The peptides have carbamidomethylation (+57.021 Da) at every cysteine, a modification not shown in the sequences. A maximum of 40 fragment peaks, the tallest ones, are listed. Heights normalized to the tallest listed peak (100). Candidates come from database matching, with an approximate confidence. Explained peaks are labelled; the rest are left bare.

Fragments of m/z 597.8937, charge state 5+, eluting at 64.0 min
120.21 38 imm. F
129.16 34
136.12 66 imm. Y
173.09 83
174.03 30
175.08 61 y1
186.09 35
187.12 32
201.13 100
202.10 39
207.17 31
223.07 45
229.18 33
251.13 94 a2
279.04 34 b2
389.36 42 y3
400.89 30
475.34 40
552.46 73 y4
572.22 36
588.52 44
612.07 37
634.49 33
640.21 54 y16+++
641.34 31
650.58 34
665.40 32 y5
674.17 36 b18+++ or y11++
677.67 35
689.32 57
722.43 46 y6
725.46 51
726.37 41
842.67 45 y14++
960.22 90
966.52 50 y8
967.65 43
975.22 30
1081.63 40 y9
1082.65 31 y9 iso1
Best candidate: MFFGEGQASLSFSHLHKDDEGLYTLR
Estimated probability: 99%
Modified residues: none | Error: +6.5 ppm | Intensity explained: 40% | Backbone bonds with an ion: 10 of 25 | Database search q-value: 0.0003 | Order not shown by the fragments: M1-F2, F3-L10, S11-F12, S13-K17, D19-E20, T24-L25

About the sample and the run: The origin of the sample is Homo sapiens. Recorded for this sample: material: endomyocardial biopsy, amyloid-rich microdissected area; clinical group: cardiac amyloidosis; extract: S-Trap tryptic digest. The protein sample was treated with trypsin for digestion. Run on Orbitrap Fusion, fragmented with HCD. Fragment m/z values are accurate only to about 0.5.